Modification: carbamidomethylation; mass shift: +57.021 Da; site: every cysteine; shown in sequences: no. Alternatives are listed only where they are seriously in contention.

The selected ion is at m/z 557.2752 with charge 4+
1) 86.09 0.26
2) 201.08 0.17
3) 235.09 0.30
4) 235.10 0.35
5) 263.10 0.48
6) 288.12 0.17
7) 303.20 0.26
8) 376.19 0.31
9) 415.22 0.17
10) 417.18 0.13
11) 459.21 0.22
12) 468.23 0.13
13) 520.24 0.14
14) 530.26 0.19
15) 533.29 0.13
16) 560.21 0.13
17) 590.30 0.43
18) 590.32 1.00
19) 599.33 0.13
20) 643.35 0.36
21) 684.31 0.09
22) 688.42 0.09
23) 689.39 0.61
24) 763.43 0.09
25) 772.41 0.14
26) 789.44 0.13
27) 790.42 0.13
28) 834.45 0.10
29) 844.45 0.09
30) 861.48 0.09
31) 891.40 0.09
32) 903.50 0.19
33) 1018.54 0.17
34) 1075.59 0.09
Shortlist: {"DFIATLEAEAFDDVVGETVGK": "90%"}
Modified residues: none
Formula: C99H152N22O36
Error: -1.0 ppm
Intensity explained: 51%
Backbone bonds with an ion: 6 of 20
Residues whose order the peaks leave open: D1-F2, A4-V14, E17-T18, V19-K21
Fragment assignments:
590.32 → y6
689.39 → y7
263.10 → b2
643.35 → b6-H2O
235.10 → a2
376.19 → b3
303.20 → y3
530.26 → b5-H2O
415.22 → int(ATLE)
533.29 → y5

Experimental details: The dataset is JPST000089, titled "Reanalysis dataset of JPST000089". Sample origin: Homo sapiens. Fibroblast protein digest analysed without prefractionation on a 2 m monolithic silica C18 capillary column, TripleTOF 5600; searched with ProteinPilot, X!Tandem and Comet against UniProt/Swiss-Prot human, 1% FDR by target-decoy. Conditions of this sample: strain: TIG-120; material: dermal fibroblast cells. Proteins were proteolysed with trypsin. The data come from TripleTOF 5600.